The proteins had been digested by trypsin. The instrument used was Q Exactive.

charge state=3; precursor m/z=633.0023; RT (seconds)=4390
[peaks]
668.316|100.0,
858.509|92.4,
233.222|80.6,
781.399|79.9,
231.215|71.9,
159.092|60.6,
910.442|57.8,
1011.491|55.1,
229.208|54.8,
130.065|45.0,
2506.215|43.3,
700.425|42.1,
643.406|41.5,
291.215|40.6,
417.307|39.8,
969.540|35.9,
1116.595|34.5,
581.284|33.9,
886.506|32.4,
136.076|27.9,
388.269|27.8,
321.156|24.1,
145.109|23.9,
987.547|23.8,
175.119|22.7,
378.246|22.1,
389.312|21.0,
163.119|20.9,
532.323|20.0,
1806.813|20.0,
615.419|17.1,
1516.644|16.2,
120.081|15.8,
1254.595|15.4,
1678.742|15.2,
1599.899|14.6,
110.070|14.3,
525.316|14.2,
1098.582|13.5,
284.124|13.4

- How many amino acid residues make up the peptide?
  A total of 13 residues.

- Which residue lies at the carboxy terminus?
  Arginine (R).

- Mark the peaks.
  y1 at 175.12, y4 at 581.28, y5 at 668.32, y6 at 781.40, y7 at 910.44, y8 at 1011.49, y10 at 1254.60, b1 at 417.31, b3 at 643.41, b4 at 700.43, b5 at 886.51, b6 at 987.55, b7 at 1116.60, y2-NH3 at 321.16, b6-H2O at 969.54, b7-H2O at 1098.58, a1 at 389.31, a5 at 858.51, int(PEG) at 284.12, Imm-Y at 136.08, Imm-W at 159.09, tag ion at 145.11

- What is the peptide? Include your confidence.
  {"[+144.1021]-K[+144.1021]PEGWTELSGWYR": "99%"}

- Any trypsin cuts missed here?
  Zero missed sites.

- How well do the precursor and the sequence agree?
  Taking 632.9997 as the calculated m/z, the error equals +4.1 ppm.

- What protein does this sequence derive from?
  Phosphoribosylformylglycinamidine synthase (purL, Q5F7J4), residues 1292 to 1304.

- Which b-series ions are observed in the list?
  b1, b3, b4, b5, b6 and b7.